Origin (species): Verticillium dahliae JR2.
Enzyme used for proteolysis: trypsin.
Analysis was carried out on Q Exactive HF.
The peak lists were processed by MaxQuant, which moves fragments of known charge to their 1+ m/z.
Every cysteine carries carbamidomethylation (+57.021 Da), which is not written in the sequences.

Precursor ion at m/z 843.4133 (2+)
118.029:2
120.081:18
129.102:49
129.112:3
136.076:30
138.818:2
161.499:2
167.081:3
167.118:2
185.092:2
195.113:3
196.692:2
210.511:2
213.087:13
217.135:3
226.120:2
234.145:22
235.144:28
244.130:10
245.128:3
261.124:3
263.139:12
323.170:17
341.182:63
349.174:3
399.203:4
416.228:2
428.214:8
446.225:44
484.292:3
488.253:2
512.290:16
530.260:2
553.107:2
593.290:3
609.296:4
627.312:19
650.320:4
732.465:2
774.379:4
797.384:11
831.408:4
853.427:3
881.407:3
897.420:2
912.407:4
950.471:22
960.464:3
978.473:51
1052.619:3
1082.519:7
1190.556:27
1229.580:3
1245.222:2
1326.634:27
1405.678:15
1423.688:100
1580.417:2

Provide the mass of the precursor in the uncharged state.
The neutral mass is 1684.812 Da, from (m/z − 1.00728) × 2.

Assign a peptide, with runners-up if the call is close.
VYPPFGIDFGFPDKS
Match probability: 0.99
Other candidates: n/a

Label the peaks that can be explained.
{"immonium F": 120.081, "immonium Y": 136.076, "internal-PP-CO": 167.118, "internal-PD-CO": 185.092, "internal-PP": 195.113, "internal-PD": 213.087, "y(2)": 234.145, "a(2)": 235.144, "internal-DK": 244.130, "b(2)-H2O": 245.128, "internal-YP": 261.124, "b(2)": 263.139, "internal-PDK": 341.182, "y(3)": 349.174, "y(7)++": 399.203, "y(4)-H2O": 428.214, "y(4)": 446.225, "internal-FPDK": 488.253, "internal-PPFGI": 512.290, "internal-PFGID": 530.260, "y(5)": 593.290, "internal-PPFGID": 627.312, "y(6)": 650.320, "y(7)": 797.384, "y(8)": 912.407, "y(10)": 1082.519, "y(11)": 1229.580, "y(12)": 1326.634, "y(13)-H2O": 1405.678, "y(13)": 1423.688}

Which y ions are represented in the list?
y2, y3, y4, y5, y6, y7, y8, y10, y11, y12 and y13.